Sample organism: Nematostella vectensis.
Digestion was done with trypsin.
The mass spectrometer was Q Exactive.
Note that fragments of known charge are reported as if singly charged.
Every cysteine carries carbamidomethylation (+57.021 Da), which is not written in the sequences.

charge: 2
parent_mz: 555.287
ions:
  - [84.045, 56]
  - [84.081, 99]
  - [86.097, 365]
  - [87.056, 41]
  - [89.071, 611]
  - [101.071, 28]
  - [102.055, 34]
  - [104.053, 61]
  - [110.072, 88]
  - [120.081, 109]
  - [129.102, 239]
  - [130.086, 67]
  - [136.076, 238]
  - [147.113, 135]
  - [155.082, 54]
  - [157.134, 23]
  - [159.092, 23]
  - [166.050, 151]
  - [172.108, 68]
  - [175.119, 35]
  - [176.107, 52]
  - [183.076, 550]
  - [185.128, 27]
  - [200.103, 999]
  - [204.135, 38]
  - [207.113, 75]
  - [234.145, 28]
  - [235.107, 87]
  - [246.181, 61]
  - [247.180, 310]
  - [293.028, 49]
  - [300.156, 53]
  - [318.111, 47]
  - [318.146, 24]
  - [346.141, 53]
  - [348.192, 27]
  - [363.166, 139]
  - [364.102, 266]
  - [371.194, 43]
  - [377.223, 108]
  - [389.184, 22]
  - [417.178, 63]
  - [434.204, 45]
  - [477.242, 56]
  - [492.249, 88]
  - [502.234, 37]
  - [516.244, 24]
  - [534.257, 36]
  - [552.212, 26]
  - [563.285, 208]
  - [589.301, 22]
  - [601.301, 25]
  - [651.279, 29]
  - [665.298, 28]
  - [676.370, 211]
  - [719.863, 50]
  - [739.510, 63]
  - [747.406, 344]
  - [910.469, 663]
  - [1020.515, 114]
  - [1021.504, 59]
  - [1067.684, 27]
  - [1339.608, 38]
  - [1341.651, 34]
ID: AQYAIADMVK
How sure: 99%
Formula: C49H80N12O15S
Explained intensity: 69%
Bond coverage: 8 of 9
Residues whose order the peaks leave open: A1-Q2
Assigned peaks: 147.113 y1 | 246.181 y2 | 377.223 y3 | 492.249 y4 | 563.285 y5 | 676.370 y6 | 747.406 y7 | 910.469 y8 | 200.103 b2 | 363.166 b3 | 434.204 b4 | 129.102 y1-H2O | 130.086 y1-NH3 | 1020.515 y9-H2O | 1021.504 y9-NH3 | 183.076 b2-NH3 | 346.141 b3-NH3 | 417.178 b4-NH3 | 601.301 b6-NH3 | 172.108 a2 | 157.134 int AI-CO | 185.128 int AI | 207.113 int YA-CO | 235.107 int YA | 300.156 int IAD | 318.111 int ADM | 348.192 int YAI | 371.194 int AIAD | 84.045 imm Q-NH3 | 84.081 imm K-NH3 | 86.097 imm L/I | 101.071 imm Q | 104.053 imm M | 136.076 imm Y